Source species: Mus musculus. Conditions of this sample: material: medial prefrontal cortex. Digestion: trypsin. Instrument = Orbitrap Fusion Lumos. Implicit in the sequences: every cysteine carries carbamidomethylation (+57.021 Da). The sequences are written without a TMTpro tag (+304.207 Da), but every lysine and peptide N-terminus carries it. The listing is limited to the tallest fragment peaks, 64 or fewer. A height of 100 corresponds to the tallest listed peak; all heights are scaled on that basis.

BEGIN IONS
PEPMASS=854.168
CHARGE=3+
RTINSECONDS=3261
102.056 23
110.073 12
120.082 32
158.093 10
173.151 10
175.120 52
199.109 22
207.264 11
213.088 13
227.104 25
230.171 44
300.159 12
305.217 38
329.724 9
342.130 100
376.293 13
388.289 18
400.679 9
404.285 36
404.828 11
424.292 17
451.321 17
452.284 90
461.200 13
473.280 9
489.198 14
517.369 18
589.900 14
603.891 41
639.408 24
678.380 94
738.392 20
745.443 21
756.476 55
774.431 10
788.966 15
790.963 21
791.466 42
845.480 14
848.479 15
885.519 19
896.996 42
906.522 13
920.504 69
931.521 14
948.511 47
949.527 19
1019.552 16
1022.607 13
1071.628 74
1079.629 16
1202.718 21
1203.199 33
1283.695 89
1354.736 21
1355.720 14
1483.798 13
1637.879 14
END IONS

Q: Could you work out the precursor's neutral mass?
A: The calculation (m/z − 1.00728) × 3 returns 2559.482 Da.

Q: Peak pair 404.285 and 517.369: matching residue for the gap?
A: The residue mass of leucine or isoleucine (L/I) is 113.084, which matches the gap of 113.084.

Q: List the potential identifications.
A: VLKEQAPDSVEGLLNALR [0.90]

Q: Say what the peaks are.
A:
  1283.695 y(12)
  1071.628 y(10)
  756.476 y(7)
  175.120 y(1)
  603.891 b(5)^2
  305.217 intact tag
  404.285 b(1)
  639.408 b(6)^2
  102.056 imm E
  745.443 b(8)^2
  1354.736 y(13)
  885.519 y(8)
  517.369 b(2)
  788.966 b(9)^2
  931.521 b(12)^2
  376.293 a(1)
  300.159 int(EGL)
  158.093 y(1)-NH3
  473.280 y(4)

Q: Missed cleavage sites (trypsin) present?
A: Uncut after K3; total 1.

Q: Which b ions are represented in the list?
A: b1, b2, b5, b6, b8, b9 and b12.

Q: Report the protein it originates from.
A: CYFIP-related Rac1 interactor A (Cyria, Q8BHZ0), residues 286 to 303.

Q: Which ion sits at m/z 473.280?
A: m/z 473.280 is identified as y(4), representing the last 4 residues (NALR), charge 1+.